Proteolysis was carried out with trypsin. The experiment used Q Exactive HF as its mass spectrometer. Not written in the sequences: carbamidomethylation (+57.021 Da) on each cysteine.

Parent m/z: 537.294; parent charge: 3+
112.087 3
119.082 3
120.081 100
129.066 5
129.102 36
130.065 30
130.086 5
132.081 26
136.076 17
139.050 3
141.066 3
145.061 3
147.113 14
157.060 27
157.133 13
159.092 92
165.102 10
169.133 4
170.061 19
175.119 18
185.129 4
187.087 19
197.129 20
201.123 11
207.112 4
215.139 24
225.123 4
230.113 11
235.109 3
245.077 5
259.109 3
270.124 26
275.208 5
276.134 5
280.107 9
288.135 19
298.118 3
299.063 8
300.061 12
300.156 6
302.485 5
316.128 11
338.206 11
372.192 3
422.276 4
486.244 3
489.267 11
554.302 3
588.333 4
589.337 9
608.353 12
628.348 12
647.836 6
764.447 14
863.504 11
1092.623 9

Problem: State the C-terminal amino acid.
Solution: The residue is lysine (K).

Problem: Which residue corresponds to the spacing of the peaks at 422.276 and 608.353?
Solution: Subtraction gives 186.077, which matches the residue mass of tryptophan (W) (186.079).

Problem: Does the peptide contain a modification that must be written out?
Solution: Nope.

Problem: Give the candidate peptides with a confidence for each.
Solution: ELFQTQVGVWFKK
Chance of being right: 0.99
Next best: n/a

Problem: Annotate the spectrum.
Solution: imm(F) (120.081) | y1-H2O (129.102) | y1-NH3 (130.086) | y1 (147.113) | imm(W) (159.092) | a2 (215.139) | b2-H2O (225.123) | y2 (275.208) | b3-H2O (372.192) | y3 (422.276) | y4 (608.353) | y6 (764.447) | y7 (863.504) | y9 (1092.623)